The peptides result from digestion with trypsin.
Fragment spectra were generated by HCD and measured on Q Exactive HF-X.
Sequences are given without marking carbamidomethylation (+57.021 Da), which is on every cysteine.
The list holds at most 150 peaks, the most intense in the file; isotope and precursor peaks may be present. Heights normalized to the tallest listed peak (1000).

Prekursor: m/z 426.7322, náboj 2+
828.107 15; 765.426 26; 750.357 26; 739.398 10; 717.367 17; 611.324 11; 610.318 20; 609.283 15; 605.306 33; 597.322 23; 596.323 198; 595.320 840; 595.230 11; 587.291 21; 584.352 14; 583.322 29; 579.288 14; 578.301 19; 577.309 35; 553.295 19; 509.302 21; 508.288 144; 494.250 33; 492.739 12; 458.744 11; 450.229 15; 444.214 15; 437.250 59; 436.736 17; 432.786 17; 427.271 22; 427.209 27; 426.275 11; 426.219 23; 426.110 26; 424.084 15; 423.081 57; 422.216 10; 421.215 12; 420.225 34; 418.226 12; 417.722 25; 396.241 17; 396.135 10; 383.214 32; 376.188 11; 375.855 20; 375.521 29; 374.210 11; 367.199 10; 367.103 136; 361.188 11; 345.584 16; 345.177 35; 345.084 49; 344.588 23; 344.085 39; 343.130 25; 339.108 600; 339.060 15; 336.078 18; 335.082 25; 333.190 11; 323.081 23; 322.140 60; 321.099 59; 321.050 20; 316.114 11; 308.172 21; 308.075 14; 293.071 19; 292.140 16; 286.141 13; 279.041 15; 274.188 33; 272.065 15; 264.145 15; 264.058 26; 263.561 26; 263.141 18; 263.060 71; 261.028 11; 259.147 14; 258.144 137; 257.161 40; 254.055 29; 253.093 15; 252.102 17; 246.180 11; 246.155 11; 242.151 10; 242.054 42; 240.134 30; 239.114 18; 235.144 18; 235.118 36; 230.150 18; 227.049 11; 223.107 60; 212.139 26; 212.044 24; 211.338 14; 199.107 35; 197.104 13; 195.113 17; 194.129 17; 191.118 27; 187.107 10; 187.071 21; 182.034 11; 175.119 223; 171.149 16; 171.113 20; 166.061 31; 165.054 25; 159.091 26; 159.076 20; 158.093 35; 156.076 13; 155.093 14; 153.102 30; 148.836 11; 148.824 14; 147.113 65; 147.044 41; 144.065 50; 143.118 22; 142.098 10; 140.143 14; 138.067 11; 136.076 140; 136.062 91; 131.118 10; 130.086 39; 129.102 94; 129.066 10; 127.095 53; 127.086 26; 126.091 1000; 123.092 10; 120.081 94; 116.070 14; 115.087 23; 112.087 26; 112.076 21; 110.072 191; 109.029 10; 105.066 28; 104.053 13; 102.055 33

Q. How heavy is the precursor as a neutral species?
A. 851.450 Da, calculated as (m/z − 1.00728) × 2.

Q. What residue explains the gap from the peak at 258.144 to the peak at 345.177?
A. It works out to 87.033, which fits serine (S) (residue mass 87.032).

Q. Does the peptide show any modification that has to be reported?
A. Yes (acetylation on K2).

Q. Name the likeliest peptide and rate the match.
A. SK[+42.0106]SAYVR (confident)

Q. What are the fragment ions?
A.
m/z 175.119: y1
m/z 274.188: y2
m/z 437.250: y3
m/z 508.288: y4
m/z 595.320: y5
m/z 765.426: y6
m/z 383.214: y6++
m/z 258.144: b2
m/z 345.177: b3
m/z 158.093: y1-NH3
m/z 257.161: y2-NH3
m/z 420.225: y3-NH3
m/z 577.309: y5-H2O
m/z 374.210: y6-H2O++
m/z 240.134: b2-H2O
m/z 230.150: a2
m/z 322.140: int. SAY
m/z 112.087: imm R-NH3
m/z 126.091: imm K(ac)-NH3
m/z 136.076: imm Y
m/z 143.118: imm K(ac)
m/z 127.095: imm K(ac)-NH3 iso1
m/z 259.147: b2 iso1
m/z 596.323: y5 iso1
m/z 597.322: y5 iso2